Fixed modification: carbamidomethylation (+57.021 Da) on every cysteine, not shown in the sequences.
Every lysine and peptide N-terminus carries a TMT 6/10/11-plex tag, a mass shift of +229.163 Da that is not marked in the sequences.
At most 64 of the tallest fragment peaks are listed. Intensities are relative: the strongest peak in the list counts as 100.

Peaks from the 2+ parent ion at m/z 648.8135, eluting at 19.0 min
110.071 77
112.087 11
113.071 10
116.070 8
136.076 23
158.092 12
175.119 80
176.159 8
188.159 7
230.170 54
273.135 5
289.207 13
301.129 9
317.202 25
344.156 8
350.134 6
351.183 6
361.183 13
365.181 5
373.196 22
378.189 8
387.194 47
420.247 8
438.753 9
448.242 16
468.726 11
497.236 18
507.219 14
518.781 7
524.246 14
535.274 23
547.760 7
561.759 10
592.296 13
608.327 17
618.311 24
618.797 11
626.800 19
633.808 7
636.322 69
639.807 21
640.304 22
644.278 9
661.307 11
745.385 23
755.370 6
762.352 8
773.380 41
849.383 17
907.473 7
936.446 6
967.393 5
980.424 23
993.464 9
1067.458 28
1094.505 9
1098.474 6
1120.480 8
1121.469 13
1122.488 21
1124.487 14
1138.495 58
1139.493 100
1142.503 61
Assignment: SMSTHYGER, 99%
Mods: only the fixed ones
Chemical formula: C51[13C]4H86N15[15N]O18S
Precursor mass error: -0.5 ppm
Intensity explained: 63%
Cleavages seen: 8 of 8
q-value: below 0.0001
Protein's organism: Mus musculus
Order not fixed by the main ion series: none
Peak assignments: [(175.12, "y1"), (110.07, "H immonium"), (636.32, "b4"), (230.17, "intact tag"), (387.19, "b5++"), (773.38, "b5"), (317.20, "b1"), (618.31, "b4-H2O"), (136.08, "Y immonium"), (535.27, "b3"), (745.39, "a5"), (980.42, "y8"), (640.30, "prec-NH3++"), (639.81, "prec-H2O++"), (497.24, "b7++"), (608.33, "a4"), (849.38, "y7"), (448.24, "b2"), (507.22, "y4-NH3"), (524.25, "y4"), (361.18, "y3"), (289.21, "a1"), (158.09, "y1-NH3"), (112.09, "R-NH3 immonium"), (661.31, "y5"), (468.73, "b6++"), (561.76, "b8++"), (301.13, "internal HY"), (993.46, "b7"), (644.28, "y5-NH3"), (762.35, "y6"), (344.16, "y3-NH3"), (378.19, "b5-H2O++"), (420.25, "a2"), (350.13, "internal YGE"), (936.45, "b6"), (755.37, "b5-H2O"), (273.14, "internal HY-CO")]

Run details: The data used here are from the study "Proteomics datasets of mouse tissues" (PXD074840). Sample: Mus musculus. Experimental condition: strain: C57BL/6N; sex: male and female mixed in TMT set. Peptides were produced with trypsin as the protease. The peptide ions were fragmented by HCD; the mass spectrometer was Orbitrap Exploris 240.